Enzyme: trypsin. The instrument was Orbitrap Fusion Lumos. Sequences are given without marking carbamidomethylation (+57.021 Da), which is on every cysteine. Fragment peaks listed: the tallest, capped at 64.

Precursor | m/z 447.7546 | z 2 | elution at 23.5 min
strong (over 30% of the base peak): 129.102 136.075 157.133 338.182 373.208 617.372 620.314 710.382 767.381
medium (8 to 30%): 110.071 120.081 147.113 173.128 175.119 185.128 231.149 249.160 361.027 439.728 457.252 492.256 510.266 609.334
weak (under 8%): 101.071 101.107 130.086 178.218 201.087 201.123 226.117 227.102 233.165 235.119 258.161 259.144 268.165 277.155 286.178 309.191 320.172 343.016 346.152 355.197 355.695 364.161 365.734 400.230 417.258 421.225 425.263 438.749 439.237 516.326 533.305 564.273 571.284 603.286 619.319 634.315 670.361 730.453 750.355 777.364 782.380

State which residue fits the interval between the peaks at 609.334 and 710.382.
The distance between the peaks is 101.048, which fits the residue mass of threonine (T), 101.048.

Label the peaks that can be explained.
{"a2+": 157.133, "y6+": 710.382, "y1-H2O+": 129.102, "y3+": 373.208, "int TVH": 338.182, "b2+": 185.128, "y4+": 510.266, "imm H": 110.071, "y4-H2O+": 492.256, "y5+": 609.334, "y1+": 147.113, "y6++": 355.695, "b3+": 286.178, "prec-NH3++": 439.237, "b3-H2O+": 268.165, "int TVH-H2O": 320.172, "prec-H2O++": 438.749, "y1-NH3+": 130.086, "y3-H2O+": 355.197, "imm K": 101.107, "int HPE": 364.161, "int HPE-H2O": 346.152}

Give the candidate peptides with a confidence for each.
AITVHPEK
Assignment confidence: 99%
Likely co-fragmented peptide: KFYGPQR (2+), giving y1+ 175.119, y3+ 400.230, y4+ 457.252, y5+ 620.314, y6+ 767.381